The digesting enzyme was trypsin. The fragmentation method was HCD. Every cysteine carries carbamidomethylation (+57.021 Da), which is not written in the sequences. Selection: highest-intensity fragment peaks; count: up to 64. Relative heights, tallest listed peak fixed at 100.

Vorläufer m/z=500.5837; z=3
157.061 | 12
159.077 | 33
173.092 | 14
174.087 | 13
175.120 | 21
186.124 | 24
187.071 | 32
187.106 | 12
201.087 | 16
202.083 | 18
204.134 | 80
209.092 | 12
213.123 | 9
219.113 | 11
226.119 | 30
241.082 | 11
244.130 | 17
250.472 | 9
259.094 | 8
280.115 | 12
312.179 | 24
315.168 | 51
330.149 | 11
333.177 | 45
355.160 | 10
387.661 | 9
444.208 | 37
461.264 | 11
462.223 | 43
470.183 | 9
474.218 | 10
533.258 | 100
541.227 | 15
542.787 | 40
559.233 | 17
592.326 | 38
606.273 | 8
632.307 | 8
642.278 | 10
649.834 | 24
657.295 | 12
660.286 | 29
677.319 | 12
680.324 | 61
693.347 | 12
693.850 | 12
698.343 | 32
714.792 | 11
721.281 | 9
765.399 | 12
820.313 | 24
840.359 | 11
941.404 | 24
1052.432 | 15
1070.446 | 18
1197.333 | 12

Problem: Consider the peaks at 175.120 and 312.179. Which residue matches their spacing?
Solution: A difference of 137.059 is observed; it matches histidine (H), residue mass 137.059.

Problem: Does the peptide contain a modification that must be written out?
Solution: No, there is none to report.

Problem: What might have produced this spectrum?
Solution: NSDVYRPINEHR (99%)

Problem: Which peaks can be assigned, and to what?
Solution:
m/z 175.120: y1 +R
m/z 312.179: y2 +H
m/z 765.399: y6
m/z 542.787: y8 2+ +YR
m/z 592.326: y9 2+ +V
m/z 649.834: y10 2+ +D
m/z 693.347: y11 2+ +S
m/z 202.083: b2 +NS
m/z 174.087: a2
m/z 693.850: y11 2+ M+1
Apparently also in the isolation window: ADDKETCFAEEGK [z=3] - b2 187.071, y2 204.134, y3 333.177, y4 462.223, y5 533.258, b6 660.286, y6 680.324, b7 820.313, y7 840.359, y8 941.404, y9 1070.446